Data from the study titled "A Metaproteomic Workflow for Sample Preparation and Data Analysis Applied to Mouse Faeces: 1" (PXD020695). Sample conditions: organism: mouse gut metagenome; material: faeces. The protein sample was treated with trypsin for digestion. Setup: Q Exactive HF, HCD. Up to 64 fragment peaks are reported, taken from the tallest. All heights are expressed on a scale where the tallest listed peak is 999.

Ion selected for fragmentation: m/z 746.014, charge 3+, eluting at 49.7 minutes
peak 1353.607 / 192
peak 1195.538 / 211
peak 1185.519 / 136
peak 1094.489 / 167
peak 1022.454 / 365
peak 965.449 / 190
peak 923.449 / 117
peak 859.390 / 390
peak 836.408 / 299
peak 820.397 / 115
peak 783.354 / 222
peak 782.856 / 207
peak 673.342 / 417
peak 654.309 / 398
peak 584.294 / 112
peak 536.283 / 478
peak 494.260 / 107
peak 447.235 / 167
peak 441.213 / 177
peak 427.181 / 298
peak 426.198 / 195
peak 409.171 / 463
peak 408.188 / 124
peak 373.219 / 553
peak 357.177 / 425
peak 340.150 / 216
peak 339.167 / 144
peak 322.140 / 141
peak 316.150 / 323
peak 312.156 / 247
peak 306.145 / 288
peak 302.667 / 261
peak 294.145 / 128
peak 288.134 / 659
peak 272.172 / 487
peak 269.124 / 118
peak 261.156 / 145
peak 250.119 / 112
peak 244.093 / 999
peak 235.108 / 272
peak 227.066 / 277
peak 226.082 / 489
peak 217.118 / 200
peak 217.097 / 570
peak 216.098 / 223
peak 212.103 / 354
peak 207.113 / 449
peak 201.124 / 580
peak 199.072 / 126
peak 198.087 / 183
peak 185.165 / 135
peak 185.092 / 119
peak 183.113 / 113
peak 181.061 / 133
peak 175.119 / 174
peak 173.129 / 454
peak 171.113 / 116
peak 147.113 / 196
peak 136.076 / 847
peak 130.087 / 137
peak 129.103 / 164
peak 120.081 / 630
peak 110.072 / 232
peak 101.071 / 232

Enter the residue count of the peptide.
Number of residues: 19.

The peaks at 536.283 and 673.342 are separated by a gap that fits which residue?
Subtraction gives 137.059, which matches the residue mass of histidine (H) (137.059).

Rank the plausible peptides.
{"QDISLDPNGTTEEYHYTPR": "near certain"}

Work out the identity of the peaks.
y1 = 175.119 | y2 = 272.172 | y3 = 373.219 | y4 = 536.283 | y5 = 673.342 | y6 = 836.408 | y7 = 965.449 | y8 = 1094.489 | y9 = 1195.538 | y11 = 1353.607 | y13++ = 782.856 | b2 = 244.093 | b3 = 357.177 | b2-H2O = 226.082 | b2-NH3 = 227.066 | b3-H2O = 339.167 | b3-NH3 = 340.150 | b4-H2O = 426.198 | b4-NH3 = 427.181 | b6-H2O = 654.309 | b18-H2O++ = 1022.454 | a1 = 101.071 | a2 = 216.098 | internal-IS-CO = 173.129 | internal-IS-H2O = 183.113 | internal-IS = 201.124 | internal-PN = 212.103 | internal-PNG = 269.124 | internal-DIS = 316.150 | imm. H = 110.072 | imm. Y = 136.076 | y13++ isotope = 783.354